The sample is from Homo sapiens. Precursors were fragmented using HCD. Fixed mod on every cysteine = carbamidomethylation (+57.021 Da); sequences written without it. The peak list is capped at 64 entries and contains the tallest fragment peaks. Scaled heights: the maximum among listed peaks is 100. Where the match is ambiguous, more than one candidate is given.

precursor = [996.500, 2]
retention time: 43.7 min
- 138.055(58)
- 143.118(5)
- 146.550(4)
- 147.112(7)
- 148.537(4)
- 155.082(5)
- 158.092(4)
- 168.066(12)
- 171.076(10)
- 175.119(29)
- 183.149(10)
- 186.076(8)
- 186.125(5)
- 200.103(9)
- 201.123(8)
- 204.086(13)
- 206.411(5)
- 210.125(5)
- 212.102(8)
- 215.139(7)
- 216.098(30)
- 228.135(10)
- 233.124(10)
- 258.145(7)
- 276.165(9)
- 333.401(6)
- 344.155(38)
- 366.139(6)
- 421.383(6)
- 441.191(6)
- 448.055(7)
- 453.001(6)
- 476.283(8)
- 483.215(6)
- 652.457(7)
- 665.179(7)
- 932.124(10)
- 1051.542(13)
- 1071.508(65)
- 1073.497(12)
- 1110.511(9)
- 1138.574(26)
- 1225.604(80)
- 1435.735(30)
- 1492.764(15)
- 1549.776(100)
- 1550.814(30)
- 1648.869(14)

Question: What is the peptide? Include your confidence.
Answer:
  SGAQVGGPISSGSSASSVTVTR (99%)

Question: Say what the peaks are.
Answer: internal-GP at 155.082 | y1-NH3 at 158.092 | y1 at 175.119 | internal-AQ at 200.103 | internal-IS at 201.123 | internal-GGP at 212.102 | b3 at 216.098 | internal-QV at 228.135 | y2 at 276.165 | b4 at 344.155 | y4 at 476.283 | b6-NH3 at 483.215 | y11 at 1051.542 | y12 at 1138.574 | y13 at 1225.604 | y15 at 1435.735 | y16 at 1492.764 | y17 at 1549.776 | y18 at 1648.869

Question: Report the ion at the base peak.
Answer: Ion: y17. m/z: 1549.776. Corresponds to the last 17 residues (GGPISSGSSASSVTVTR), charge 1+.

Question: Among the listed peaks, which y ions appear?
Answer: y1, y2, y4, y11, y12, y13, y15, y16, y17 and y18.

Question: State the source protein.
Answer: Prelamin-A/C (LMNA, P02545), residues 603 to 624.

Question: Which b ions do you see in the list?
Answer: b3 and b4.